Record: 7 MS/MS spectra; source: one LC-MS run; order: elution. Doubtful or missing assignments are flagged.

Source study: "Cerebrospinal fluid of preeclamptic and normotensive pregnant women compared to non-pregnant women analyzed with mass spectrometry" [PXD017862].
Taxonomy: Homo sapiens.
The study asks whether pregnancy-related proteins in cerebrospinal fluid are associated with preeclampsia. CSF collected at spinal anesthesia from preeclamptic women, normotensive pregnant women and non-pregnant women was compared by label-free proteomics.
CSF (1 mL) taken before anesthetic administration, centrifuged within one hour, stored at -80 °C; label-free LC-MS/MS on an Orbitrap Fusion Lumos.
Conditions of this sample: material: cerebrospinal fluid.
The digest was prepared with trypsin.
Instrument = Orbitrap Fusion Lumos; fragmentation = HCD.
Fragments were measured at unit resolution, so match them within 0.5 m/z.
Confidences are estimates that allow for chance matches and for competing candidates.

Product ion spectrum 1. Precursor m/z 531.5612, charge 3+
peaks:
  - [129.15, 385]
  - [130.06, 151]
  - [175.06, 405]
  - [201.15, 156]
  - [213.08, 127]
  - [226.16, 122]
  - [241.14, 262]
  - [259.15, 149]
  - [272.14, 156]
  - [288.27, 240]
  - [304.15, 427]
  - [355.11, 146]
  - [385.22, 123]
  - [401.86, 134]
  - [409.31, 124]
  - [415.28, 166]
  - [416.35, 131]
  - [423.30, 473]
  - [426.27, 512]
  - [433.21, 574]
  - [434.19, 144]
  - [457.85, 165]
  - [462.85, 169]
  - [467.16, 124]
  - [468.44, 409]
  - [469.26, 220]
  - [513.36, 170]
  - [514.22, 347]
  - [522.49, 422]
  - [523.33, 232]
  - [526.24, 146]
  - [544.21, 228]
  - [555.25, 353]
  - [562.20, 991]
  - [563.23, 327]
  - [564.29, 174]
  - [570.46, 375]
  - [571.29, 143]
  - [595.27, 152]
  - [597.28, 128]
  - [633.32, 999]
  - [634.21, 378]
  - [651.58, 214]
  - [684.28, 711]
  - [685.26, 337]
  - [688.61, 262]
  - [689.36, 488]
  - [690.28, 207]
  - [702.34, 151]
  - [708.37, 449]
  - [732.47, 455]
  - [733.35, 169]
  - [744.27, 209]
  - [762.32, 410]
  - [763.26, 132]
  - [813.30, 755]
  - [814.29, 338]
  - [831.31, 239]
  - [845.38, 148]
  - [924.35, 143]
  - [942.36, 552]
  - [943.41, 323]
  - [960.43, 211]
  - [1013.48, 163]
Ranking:
1) ESAREEEEAEQ(+0.98)ER, 99%
Modifications: deamidation on Q11; Monoisotopic mass: 1591.6598 Da; Bond coverage: 8 of 12; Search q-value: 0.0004; Measured neutral mass: 1591.662 Da
Explained peaks:
* 175.06 = y1 +R
* 304.15 = y2 +E
* 433.21 = y3 +Q(+0.98)
* 562.20 = y4 +E
* 633.32 = y5 +A
* 762.32 = y6 +E
* 732.47 = y12^2+
* 702.34 = b6
* 831.31 = b7 +E
* 960.43 = b8 +E
* 544.21 = y4-H2O
* 744.27 = y6-H2O
* 555.25 = b5-H2O
* 434.19 = y3 iso1
* 563.23 = y4 iso1
* 634.21 = y5 iso1
* 763.26 = y6 iso1

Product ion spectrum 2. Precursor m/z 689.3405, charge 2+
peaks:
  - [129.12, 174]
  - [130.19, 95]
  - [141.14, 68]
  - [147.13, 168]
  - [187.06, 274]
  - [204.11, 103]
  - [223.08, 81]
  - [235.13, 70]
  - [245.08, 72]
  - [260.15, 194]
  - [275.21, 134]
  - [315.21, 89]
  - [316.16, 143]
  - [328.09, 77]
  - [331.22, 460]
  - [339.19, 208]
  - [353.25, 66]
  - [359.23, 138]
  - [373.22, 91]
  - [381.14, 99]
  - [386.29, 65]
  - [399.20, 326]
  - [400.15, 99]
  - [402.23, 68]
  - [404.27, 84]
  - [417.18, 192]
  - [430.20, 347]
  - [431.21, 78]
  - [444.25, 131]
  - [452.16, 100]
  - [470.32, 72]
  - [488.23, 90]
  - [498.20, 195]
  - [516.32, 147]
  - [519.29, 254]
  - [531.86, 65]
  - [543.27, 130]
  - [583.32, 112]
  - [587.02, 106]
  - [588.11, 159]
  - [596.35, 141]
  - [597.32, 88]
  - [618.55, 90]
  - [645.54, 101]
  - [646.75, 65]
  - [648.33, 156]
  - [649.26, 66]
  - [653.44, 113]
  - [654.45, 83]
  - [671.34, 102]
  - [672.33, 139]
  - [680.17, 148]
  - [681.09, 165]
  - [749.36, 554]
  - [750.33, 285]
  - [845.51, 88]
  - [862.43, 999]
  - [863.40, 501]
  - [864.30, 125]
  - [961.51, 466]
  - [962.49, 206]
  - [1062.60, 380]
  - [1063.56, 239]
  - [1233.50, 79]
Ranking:
1) ADQ(+0.98)TVLTEDEKK, 99%
Modifications: deamidation on Q3; Monoisotopic mass: 1376.6671 Da; Bond coverage: 10 of 11; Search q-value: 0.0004; Measured neutral mass: 1376.666 Da
Explained peaks:
* 147.13 = y1 +K
* 275.21 = y2 +K
* 404.27 = y3 +E
* 519.29 = y4 +D
* 648.33 = y5 +E
* 749.36 = y6 +T
* 862.43 = y7 +L
* 961.51 = y8 +V
* 1062.60 = y9 +T
* 531.86 = y9^2+
* 596.35 = y10^2+ +Q(+0.98)
* 187.06 = b2 +AD
* 316.16 = b3 +Q(+0.98)
* 417.18 = b4 +T
* 516.32 = b5 +V
* 129.12 = y1-H2O
* 386.29 = y3-H2O
* 399.20 = b4-H2O
* 498.20 = b5-H2O
* 488.23 = a5
* 680.17 = parent-H2O^2+
* 649.26 = y5 iso1
* 750.33 = y6 iso1
* 863.40 = y7 iso1
* 962.49 = y8 iso1
* 1063.56 = y9 iso1

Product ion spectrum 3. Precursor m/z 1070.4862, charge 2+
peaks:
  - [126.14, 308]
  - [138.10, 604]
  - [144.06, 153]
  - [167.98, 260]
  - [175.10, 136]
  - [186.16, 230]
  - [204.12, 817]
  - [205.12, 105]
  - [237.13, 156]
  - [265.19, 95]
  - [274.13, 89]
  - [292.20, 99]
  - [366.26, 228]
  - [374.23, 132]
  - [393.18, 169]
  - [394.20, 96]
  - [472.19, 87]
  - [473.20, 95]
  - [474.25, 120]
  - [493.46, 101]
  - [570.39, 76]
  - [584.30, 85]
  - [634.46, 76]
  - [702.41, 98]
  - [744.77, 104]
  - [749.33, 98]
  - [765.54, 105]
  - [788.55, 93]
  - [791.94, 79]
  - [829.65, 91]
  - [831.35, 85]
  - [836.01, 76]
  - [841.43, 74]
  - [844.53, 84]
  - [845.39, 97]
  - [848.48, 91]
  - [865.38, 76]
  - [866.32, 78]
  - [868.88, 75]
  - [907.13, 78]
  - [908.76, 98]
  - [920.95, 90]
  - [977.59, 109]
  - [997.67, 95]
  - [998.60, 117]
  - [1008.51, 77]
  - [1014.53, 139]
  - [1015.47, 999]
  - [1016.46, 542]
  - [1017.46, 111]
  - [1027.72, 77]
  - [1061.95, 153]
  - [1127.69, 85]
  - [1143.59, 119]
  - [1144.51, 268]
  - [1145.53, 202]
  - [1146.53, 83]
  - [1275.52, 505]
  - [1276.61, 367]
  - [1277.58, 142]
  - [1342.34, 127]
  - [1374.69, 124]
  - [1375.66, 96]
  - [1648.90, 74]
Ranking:
1) TYQVC(+57.02)NVMEPSQ(+0.98)NNWLR, 85%
2) TYQVC(+57.02)NVMEPSQNN(+0.98)WLR, 10%
Modifications: carbamidomethylation on C5 and deamidation on Q12; Monoisotopic mass: 2138.9514 Da; Bond coverage: 10 of 16; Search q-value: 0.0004; Measured neutral mass: 2138.958 Da
Explained peaks under the best match:
* 175.10 = y1 +R
* 702.41 = y5
* 831.35 = y6 +Q(+0.98)
* 1015.47 = y8 +PS
* 1144.51 = y9 +E
* 1275.52 = y10 +M
* 1374.69 = y11 +V
* 744.77 = y12^2+ +N
* 265.19 = b2 +TY
* 393.18 = b3 +Q
* 865.38 = b7
* 570.39 = y4-H2O
* 749.33 = b6-NH3
* 848.48 = b7-NH3
* 237.13 = a2
* 474.25 = y3 or b4-H2O
* 1016.46 = y8 iso1
* 1145.53 = y9 iso1
* 1276.61 = y10 iso1
* 1375.66 = y11 iso1

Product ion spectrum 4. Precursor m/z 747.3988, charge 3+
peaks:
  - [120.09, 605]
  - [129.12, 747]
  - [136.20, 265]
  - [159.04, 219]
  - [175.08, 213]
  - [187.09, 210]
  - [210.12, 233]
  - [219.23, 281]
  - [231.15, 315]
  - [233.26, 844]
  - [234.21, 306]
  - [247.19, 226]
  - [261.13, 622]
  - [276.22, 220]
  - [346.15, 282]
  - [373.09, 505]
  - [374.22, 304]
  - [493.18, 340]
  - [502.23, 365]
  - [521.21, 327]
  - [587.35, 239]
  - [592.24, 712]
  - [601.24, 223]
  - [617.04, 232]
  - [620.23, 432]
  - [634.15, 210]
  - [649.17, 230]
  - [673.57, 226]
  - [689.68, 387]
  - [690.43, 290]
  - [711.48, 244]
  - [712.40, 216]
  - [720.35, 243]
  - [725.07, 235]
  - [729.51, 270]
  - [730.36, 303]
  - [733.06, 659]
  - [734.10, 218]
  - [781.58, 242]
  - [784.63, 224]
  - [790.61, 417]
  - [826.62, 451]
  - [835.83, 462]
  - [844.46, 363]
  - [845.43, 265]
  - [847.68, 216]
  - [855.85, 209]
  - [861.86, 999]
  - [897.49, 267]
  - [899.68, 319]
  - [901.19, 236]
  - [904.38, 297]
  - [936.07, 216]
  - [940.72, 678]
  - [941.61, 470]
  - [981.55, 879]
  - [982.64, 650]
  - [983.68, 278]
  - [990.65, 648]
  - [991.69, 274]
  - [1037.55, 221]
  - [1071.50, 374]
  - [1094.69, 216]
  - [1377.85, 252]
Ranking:
1) FIVSAAADSPWLHVQEITVR via the M+1 peak, 40%
2) FIVSAAADSPWLHVQ(+0.98)EITVR, 5%
Measured neutral mass: 2239.175 Da (M+1 peak)
Explained peaks under the best match:
* 175.08 = y1 +R
* 844.46 = y7
* 981.55 = y8 +H
* 1094.69 = y9 +L
* 1377.85 = y11 +PW
* 689.68 = y11^2+
* 733.06 = y12^2+ +S
* 790.61 = y13^2+ +D
* 861.86 = y15^2+ +AA
* 940.72 = y17^2+ +SA
* 261.13 = b2 +FI
* 781.58 = y13-H2O^2+
* 1037.55 = y19-H2O^2+
* 233.26 = a2
* 120.09 = F immonium
* 159.04 = W immonium
* 982.64 = y8 iso1

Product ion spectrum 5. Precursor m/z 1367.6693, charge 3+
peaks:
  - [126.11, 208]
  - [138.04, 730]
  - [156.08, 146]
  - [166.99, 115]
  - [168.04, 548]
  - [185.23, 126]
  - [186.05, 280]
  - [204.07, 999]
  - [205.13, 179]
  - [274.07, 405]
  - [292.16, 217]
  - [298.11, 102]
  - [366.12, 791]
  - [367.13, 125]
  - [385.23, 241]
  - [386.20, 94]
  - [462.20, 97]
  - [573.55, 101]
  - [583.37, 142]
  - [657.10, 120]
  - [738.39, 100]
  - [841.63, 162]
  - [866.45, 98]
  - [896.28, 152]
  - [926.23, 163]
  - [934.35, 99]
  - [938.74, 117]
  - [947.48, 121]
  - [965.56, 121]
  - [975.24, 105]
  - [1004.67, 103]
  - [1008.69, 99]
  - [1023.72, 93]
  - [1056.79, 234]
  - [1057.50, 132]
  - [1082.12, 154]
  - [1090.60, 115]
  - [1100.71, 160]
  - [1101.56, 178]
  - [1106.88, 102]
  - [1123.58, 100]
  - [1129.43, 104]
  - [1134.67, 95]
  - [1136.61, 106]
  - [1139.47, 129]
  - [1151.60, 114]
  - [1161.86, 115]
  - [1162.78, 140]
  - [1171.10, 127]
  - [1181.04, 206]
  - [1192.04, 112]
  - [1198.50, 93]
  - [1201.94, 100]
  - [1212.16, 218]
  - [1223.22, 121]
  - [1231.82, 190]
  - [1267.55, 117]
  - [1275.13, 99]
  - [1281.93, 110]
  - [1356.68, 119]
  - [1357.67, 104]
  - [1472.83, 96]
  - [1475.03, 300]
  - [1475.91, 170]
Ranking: unknown
Measured neutral mass: 4099.986 Da

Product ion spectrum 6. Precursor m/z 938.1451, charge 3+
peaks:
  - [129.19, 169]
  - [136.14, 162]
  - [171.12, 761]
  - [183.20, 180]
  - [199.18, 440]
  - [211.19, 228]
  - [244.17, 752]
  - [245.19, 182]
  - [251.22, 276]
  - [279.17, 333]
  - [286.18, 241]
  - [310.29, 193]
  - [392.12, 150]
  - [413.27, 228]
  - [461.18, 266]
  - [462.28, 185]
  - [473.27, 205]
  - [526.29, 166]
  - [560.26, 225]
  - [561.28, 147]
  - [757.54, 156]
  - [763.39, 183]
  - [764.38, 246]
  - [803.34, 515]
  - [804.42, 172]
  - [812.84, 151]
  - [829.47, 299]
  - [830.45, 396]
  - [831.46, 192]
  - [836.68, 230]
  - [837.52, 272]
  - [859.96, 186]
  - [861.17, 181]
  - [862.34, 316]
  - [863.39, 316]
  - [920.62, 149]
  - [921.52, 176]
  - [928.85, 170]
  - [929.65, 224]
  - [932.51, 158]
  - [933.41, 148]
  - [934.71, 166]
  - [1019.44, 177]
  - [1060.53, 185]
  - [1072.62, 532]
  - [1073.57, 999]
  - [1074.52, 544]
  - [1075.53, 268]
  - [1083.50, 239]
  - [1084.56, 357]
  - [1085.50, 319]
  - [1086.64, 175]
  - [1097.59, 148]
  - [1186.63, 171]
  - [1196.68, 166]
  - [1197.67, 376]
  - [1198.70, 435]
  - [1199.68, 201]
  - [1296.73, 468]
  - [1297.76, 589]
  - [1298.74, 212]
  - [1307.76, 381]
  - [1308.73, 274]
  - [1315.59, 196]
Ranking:
1) VVSMDEN(+0.98)FHPLNELIPLVYIQ(+0.98)DPK, 45%
2) VVSMDENFHPLN(+0.98)ELIPLVYIQ(+0.98)DPK, 25%
3) VVSMDEN(+0.98)FHPLN(+0.98)ELIPLVYIQDPK, 5%
4) VVSMDEN(+0.98)FHPLNELIPLVYIQDPK via the M+1 peak, 5%
Measured neutral mass: 2811.413 Da
Explained peaks under the best match:
* 244.17 = y2 +PK
* 764.38 = y6
* 1073.57 = y9 +PLV
* 1186.63 = y10 +I
* 1019.44 = y17^2+
* 1198.70 = y20^2+ +DEN(+0.98)
* 1307.76 = y22^2+ +SM
* 199.18 = b2 +VV
* 286.18 = b3 +S
* 1060.53 = b9
* 757.54 = b13^2+
* 129.19 = y1-H2O
* 1097.59 = b19-H2O^2+
* 171.12 = a2
* 932.51 = parent-H2O^3+
* 136.14 = Y immonium
* 1074.52 = y9 iso1

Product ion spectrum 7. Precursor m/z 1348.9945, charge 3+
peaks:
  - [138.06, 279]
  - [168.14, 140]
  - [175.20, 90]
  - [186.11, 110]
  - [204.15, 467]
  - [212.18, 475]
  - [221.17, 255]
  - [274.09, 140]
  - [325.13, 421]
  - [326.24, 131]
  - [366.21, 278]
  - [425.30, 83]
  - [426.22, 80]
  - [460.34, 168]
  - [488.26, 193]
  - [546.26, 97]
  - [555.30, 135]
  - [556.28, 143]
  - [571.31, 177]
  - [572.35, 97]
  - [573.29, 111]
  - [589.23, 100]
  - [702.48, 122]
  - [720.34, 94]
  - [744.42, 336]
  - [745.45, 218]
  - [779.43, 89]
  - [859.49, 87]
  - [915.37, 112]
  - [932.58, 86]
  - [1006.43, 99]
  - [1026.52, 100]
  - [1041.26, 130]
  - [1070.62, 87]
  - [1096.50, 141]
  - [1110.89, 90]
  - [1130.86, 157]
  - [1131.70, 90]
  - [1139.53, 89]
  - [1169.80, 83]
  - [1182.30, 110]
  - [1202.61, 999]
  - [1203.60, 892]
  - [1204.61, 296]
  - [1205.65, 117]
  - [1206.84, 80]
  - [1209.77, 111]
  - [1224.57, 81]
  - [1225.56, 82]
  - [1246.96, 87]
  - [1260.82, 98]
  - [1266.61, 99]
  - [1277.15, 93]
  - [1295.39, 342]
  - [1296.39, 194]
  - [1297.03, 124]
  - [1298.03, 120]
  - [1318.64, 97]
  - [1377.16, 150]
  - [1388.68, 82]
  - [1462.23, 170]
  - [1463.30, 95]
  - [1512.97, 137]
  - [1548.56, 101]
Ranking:
1) TFPNLYTLATGLYPESHGIVGN(+0.98)SMYDPVFDATFHLR, 50%
Measured neutral mass: 4043.962 Da
Explained peaks:
* 175.20 = y1 +R
* 425.30 = y3 +HL
* 744.42 = y6 +ATF
* 859.49 = y7 +D
* 1006.43 = y8 +F
* 1202.61 = y10 +PV
* 1070.62 = y19^2+
* 1139.53 = y20^2+ +H
* 1246.96 = y22^2+ +ES
* 1295.39 = y23^2+ +P
* 1377.16 = y24^2+ +Y
* 1512.97 = y27^2+ +TGL
* 1548.56 = y28^2+ +A
* 1266.61 = y34^3+
* 460.34 = b4
* 573.29 = b5 +L
* 556.28 = b5-NH3
* 932.58 = b8-H2O
* 221.17 = a2
* 555.30 = b5-H2O or y4-NH3
* 1203.60 = y10 iso1